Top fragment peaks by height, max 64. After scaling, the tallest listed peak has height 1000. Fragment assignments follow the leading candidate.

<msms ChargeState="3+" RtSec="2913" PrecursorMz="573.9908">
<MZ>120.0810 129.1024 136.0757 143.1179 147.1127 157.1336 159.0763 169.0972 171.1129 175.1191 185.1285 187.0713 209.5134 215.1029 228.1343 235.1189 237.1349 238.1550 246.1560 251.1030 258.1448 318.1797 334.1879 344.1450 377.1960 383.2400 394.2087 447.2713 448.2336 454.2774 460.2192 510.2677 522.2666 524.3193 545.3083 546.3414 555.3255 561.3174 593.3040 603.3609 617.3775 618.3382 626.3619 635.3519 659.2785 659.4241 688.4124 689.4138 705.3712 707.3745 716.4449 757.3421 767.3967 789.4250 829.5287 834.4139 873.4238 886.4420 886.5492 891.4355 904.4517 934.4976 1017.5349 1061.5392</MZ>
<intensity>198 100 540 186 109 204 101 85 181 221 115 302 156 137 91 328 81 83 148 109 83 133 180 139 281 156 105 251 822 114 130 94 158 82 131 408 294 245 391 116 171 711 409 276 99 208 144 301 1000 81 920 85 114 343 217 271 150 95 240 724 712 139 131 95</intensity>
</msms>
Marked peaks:
m/z 143.1179: internal-LG-CO
m/z 157.1336: internal-LA-CO
m/z 159.0763: internal-GE-CO
m/z 171.1129: internal-LG
m/z 175.1191: y1
m/z 185.1285: internal-LA
m/z 187.0713: internal-GE
m/z 228.1343: internal-GLG
m/z 235.1189: b2
m/z 237.1349: internal-HV
m/z 246.1560: y2
m/z 258.1448: internal-SGL
m/z 334.1879: b3
m/z 377.1960: y3
m/z 447.2713: b4
m/z 448.2336: y4
m/z 522.2666: y11-H2O++
m/z 546.3414: b5
m/z 561.3174: y5
m/z 618.3382: y6
m/z 659.4241: b6
m/z 705.3712: y7
m/z 716.4449: b7
m/z 829.5287: b8
m/z 834.4139: y8
m/z 873.4238: y9-H2O
m/z 886.5492: b9
m/z 891.4355: y9
m/z 1061.5392: y11
Possible sequences:
1) PHVLVLGLGESGLAMAR: 99%
Theoretical neutral mass: 1718.9502 Da; From protein: UDP-N-acetylmuramoylalanine--D-glutamate ligase (murD, Q0K6M2); Protein positions: 8-24; Protein's organism: Cupriavidus necator; Order not fixed by the main ion series: P1-H2

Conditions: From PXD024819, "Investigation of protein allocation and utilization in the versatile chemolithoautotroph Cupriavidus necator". Organism of origin: Cupriavidus necator H16. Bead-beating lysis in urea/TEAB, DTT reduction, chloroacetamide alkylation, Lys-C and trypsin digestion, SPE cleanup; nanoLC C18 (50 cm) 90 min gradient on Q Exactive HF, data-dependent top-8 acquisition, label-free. Digestion was done with trypsin. Mass spectrometer Q Exactive HF, fragmentation HCD.